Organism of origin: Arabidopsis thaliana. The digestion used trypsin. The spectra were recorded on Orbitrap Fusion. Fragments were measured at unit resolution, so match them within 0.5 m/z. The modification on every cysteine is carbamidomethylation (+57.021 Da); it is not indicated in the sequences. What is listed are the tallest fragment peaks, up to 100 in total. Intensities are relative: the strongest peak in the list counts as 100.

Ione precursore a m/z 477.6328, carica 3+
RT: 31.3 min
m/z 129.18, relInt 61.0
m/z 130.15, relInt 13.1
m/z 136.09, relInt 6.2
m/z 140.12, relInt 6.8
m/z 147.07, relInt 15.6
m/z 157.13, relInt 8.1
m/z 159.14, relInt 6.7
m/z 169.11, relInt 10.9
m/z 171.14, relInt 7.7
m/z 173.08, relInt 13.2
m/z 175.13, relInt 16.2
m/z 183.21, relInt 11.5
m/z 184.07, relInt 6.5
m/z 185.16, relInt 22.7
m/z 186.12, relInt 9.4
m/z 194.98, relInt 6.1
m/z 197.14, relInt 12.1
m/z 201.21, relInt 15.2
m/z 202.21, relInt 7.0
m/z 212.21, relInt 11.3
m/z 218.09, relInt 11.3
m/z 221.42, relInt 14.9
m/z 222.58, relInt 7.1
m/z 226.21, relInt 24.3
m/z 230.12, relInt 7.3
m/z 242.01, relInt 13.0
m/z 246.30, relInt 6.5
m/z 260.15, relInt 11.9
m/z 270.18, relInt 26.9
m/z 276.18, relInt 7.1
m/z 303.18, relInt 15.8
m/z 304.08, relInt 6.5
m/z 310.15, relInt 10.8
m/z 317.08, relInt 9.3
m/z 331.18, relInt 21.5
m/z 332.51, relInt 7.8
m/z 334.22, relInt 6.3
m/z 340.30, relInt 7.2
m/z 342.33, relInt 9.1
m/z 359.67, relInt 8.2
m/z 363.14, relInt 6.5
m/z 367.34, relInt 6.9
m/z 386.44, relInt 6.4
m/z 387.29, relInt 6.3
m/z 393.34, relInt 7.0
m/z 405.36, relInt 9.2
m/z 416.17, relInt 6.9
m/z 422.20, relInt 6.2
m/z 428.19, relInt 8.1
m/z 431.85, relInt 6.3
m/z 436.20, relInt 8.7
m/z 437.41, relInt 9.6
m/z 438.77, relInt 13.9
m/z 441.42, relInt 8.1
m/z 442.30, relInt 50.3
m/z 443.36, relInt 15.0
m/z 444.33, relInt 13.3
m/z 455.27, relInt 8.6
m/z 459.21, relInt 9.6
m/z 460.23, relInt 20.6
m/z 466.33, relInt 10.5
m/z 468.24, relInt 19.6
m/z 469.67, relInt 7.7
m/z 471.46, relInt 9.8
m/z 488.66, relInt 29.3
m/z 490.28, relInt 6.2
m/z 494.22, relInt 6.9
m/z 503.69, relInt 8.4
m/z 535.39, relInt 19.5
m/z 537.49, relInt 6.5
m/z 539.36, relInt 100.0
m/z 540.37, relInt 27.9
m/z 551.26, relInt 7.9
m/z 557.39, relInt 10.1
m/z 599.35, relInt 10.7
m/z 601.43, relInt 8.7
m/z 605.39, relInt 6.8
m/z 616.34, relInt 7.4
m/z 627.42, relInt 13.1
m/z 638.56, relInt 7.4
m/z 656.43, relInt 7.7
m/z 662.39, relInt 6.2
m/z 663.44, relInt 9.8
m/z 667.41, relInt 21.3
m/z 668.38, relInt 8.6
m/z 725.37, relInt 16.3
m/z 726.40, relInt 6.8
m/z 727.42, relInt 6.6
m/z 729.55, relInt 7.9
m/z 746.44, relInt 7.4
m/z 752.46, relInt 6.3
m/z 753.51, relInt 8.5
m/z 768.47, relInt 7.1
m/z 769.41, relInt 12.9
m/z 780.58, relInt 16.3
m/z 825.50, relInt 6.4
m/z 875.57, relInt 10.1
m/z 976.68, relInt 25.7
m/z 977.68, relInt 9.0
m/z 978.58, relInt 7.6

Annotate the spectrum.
{"y1-H2O": 157.13, "y1": 175.13, "b2": 230.12, "y2": 246.30, "y5^2+": 270.18, "b3-NH3": 310.15, "y6^2+": 334.22, "y4": 442.30, "y4 iso1": 443.36, "b4": 455.27, "y5": 539.36, "y5 iso1": 540.37, "y11^2+": 601.43, "y6": 667.41, "y6 iso1": 668.38, "b7-H2O": 746.44, "y7": 780.58, "y9": 976.68, "y9 iso1": 977.68}

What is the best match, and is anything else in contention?
QTPKPVLKPPVAR (prob. 99%)